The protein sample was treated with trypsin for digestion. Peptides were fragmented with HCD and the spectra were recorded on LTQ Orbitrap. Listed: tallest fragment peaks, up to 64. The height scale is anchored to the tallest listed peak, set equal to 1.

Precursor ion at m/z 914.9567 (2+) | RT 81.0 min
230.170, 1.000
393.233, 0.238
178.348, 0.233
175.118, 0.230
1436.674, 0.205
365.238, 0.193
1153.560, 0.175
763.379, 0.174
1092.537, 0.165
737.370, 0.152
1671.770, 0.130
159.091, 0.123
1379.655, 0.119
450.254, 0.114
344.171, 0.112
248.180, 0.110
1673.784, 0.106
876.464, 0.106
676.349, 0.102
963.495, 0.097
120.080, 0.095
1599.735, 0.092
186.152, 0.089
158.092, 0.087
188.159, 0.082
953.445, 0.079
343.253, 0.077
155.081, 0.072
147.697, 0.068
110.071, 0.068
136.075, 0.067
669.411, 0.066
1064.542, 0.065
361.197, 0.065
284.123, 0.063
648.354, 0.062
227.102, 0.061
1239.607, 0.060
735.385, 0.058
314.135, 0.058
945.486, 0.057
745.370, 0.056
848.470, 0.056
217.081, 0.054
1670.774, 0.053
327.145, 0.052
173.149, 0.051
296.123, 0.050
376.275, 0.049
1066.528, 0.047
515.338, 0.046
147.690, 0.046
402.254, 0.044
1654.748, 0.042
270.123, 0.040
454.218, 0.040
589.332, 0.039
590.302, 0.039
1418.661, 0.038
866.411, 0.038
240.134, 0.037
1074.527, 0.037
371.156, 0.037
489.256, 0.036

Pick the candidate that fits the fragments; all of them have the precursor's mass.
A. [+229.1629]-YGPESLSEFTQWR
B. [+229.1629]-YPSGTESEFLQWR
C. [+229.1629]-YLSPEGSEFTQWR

A, that is, [+229.1629]-YGPESLSEFTQWR. Matched b and y ions per candidate: 19 for A, 6 for B and 13 for C.

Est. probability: 0.99
Fragment ions:
120.080	imm(F)
136.075	imm(Y)
155.081	int(GP)
158.092	y1-NH3
159.091	imm(W)
175.118	y1
217.081	int(ES)
227.102	int(PE)
230.170	cleaved tag
284.123	int(GPE)
296.123	int(PES-H2O)
314.135	int(PES)
344.171	y2-NH3
361.197	y2
365.238	a1
371.156	int(GPES)
393.233	b1
450.254	b2
489.256	y3
590.302	y4
648.354	a4
676.349	b4
735.385	a5
737.370	y5
745.370	b5-H2O
763.379	b5
848.470	a6
866.411	y6
876.464	b6
945.486	b7-H2O
953.445	y7
963.495	b7
1064.542	a8
1066.528	y8
1074.527	b8-H2O
1092.537	b8
1153.560	y9
1239.607	b9
1379.655	y11
1418.661	y12-H2O
1436.674	y12